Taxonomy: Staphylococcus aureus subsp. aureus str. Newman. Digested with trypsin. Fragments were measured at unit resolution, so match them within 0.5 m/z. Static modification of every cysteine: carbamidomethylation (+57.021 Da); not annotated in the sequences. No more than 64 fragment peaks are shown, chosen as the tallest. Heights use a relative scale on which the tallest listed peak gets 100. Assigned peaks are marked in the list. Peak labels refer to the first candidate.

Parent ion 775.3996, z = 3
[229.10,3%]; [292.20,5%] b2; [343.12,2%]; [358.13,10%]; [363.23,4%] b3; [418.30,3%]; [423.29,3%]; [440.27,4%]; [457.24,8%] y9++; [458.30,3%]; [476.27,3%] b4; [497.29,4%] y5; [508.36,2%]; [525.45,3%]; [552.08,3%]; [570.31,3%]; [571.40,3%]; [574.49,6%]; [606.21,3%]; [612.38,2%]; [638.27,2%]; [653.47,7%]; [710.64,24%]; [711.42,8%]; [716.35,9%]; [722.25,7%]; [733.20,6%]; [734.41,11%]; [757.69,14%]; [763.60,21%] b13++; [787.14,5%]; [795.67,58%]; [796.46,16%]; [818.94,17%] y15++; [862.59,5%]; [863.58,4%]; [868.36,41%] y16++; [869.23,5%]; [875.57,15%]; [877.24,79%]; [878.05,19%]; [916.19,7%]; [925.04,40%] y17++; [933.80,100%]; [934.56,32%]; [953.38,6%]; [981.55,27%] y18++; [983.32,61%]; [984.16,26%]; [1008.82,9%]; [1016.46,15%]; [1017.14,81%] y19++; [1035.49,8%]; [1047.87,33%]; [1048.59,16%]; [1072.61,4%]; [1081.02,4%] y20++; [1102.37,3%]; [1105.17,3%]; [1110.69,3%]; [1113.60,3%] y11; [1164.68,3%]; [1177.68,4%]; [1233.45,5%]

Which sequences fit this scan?
YQALLVNR[Label:13C(6)15N(4)]NEEADDSVTIAGK[Label:13C(6)15N(2)]
Confidence: almost certain

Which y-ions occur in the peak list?
y5, y9, y11, y15, y16, y17, y18, y19 and y20.